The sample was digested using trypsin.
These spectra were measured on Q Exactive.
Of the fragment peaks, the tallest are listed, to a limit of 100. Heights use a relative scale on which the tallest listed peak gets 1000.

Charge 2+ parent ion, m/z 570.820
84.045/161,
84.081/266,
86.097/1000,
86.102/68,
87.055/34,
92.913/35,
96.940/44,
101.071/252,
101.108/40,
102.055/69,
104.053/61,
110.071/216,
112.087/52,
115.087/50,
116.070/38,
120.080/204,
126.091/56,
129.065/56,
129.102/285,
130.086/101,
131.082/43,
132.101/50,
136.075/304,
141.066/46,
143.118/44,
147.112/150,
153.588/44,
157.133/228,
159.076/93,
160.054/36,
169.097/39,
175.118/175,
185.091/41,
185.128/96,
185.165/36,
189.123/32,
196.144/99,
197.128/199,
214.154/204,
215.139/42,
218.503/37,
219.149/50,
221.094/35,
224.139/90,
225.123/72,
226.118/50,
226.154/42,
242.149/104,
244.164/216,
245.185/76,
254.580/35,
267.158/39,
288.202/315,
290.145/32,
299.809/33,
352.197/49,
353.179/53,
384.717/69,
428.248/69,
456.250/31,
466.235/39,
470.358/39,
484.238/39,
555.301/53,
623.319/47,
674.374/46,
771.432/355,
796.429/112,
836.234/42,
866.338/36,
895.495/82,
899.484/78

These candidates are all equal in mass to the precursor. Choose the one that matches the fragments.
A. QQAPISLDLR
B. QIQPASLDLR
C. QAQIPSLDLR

B, QIQPASLDLR.

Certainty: 99%
What each peak is: 84.05 imm. Q-NH3; 86.10 imm. L/I; 101.07 a(1); 112.09 imm. R-NH3; 175.12 y(1); 214.15 a(2); 224.14 b(2)-H2O; 225.12 b(2)-NH3; 242.15 b(2); 288.20 y(2); 352.20 b(3)-H2O; 353.18 b(3)-NH3; 484.24 internal PASLD; 674.37 y(6); 771.43 y(7); 899.48 y(8)